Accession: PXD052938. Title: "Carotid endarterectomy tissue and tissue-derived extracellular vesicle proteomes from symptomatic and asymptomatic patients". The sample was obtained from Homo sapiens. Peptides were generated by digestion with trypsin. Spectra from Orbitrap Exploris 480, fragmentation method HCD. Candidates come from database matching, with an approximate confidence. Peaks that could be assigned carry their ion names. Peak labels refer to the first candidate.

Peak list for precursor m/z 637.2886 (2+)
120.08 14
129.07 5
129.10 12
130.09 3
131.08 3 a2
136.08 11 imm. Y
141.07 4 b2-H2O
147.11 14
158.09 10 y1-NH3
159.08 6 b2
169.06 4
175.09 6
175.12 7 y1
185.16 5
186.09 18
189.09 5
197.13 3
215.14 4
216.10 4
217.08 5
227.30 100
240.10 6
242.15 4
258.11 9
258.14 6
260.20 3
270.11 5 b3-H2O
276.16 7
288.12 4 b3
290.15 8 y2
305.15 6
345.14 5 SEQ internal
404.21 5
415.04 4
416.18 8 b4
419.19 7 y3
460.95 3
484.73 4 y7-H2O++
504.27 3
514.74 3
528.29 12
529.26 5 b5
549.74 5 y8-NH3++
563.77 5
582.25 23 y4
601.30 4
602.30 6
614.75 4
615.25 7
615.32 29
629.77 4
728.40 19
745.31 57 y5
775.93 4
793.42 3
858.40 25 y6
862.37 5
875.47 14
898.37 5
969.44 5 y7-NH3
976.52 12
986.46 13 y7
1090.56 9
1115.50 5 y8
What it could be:
1. ASEQIYYEN(+0.98)R - 99%
Modified residues: deamidation on N9 | Molecular formula: C55H80N14O21 | Monoisotopic mass: 1272.5622 Da | Error: +0.3 ppm | Explained intensity: 35% | Protein's organism: Homo sapiens | Measured neutral mass: 1272.563 Da